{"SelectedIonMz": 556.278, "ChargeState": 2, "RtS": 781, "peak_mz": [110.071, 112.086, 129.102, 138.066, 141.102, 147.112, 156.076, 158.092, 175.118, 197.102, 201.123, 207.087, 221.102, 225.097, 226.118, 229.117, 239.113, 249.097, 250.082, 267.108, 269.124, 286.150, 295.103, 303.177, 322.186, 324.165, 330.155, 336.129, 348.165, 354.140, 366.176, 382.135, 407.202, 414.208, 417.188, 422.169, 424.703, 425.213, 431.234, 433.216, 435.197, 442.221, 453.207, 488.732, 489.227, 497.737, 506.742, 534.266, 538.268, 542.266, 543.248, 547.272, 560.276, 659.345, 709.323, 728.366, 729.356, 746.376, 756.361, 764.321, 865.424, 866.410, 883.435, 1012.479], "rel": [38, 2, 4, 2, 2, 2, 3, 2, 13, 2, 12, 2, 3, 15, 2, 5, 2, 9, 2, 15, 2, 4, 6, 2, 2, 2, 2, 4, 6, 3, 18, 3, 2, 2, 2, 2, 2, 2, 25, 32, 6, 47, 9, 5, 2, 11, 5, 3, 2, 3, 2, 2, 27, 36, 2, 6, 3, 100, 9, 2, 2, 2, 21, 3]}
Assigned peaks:
175.118 → y1 +R
303.177 → y2 +Q
431.234 → y4 +GA
560.276 → y5 +E
659.345 → y6 +V
746.376 → y7 +S
883.435 → y8 +H
442.221 → y8^2
1012.479 → y9 +E
506.742 → y9^2
229.117 → b2 +VE
366.176 → b3 +H
453.207 → b4 +S
158.092 → y1-NH3
286.150 → y2-NH3
414.208 → y4-NH3
542.266 → y5-H2O
543.248 → y5-NH3
728.366 → y7-H2O
729.356 → y7-NH3
865.424 → y8-H2O
866.410 → y8-NH3
433.216 → y8-H2O^2
497.737 → y9-H2O^2
348.165 → b3-H2O
435.197 → b4-H2O
534.266 → b5-H2O
201.123 → a2
425.213 → a4
547.272 → precursor-H2O^2
197.102 → internal-HS-CO
207.087 → internal-HS-H2O
225.097 → internal-HS
239.113 → internal-EH-CO
249.097 → internal-EH-H2O
267.108 → internal-EH
324.165 → internal-HSV
336.129 → internal-EHS-H2O
354.140 → internal-EHS
110.071 → imm H
112.086 → imm R-NH3
Top candidate: VEHSVEGAQR [0.99]
Modified residues: none; Molecular formula: C45H74N16O17; Calculated mass: 1110.5418 Da; Matched intensity: 89%; Bonds covered: 8 of 9; Source protein: Junctophilin-2 (JPH2, Q9BR39); Taxon: Homo sapiens; Residues whose order the peaks leave open: G7-A8

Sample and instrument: The sample analysed here came from Homo sapiens. Experimental condition: clinical group: histologically normal; time: adult; material: heart; extract: SDS-PAGE gel protein fractionation; method: gel fractionation, LTQ Orbitrap Elite; fraction: 09. Digestion was done with trypsin. Peptides were fragmented with HCD.